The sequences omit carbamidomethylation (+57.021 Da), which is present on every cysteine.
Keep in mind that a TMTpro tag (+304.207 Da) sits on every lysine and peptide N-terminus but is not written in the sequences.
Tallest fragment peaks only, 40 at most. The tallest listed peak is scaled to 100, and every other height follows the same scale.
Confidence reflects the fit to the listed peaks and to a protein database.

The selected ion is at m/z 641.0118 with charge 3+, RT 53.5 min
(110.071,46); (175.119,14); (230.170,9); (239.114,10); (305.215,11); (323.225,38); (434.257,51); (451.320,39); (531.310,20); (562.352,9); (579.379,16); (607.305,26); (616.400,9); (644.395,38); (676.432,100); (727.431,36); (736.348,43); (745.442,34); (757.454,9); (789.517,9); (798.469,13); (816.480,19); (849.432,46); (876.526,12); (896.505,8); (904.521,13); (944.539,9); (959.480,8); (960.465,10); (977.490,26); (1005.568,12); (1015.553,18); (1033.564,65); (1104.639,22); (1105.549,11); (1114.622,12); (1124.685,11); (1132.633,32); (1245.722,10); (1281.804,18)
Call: EPLTAQQLETTTER
Conf.: 0.99
Modified residues: only the fixed ones
Matched intensity: 45%
Bond coverage: 10 of 13
Protein match: Coiled-coil and C2 domain-containing protein 1A (Cc2d1a, Q66HA5)
Organism: Rattus norvegicus
Residues whose order the peaks leave open: T10-E13
Fragment ions:
(110.071,46) "?"; (175.119,14) "y1"; (230.170,9) "?"; (239.114,10) "?"; (305.215,11) "cleaved tag"; (323.225,38) "?"; (434.257,51) "b1"; (451.320,39) "?"; (531.310,20) "b2"; (562.352,9) "?"; (579.379,16) "?"; (607.305,26) "y5"; (616.400,9) "a3"; (644.395,38) "b3"; (676.432,100) "?"; (727.431,36) "b4-18"; (736.348,43) "y6"; (745.442,34) "b4"; (757.454,9) "?"; (789.517,9) "?"; (798.469,13) "b5-18"; (816.480,19) "b5"; (849.432,46) "y7"; (876.526,12) "?"; (896.505,8) "?"; (904.521,13) "?"; (944.539,9) "b6"; (959.480,8) "y8-18"; (960.465,10) "y8-17"; (977.490,26) "y8"; (1005.568,12) "?"; (1015.553,18) "?"; (1033.564,65) "?"; (1104.639,22) "?"; (1105.549,11) "y9"; (1114.622,12) "?"; (1124.685,11) "?"; (1132.633,32) "?"; (1245.722,10) "?"; (1281.804,18) "?"

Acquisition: Sample species: Rattus norvegicus. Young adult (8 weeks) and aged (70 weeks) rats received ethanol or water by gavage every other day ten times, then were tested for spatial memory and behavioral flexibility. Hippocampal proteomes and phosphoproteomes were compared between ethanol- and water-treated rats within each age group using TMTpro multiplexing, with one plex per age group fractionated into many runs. Conditions of this sample: material: hippocampus; time: aged (70 weeks old at start); tmt mix: ethanol gavage and water gavage rats; fraction: 13. The peptides result from digestion with trypsin. The mass spectrometer was Q Exactive HF.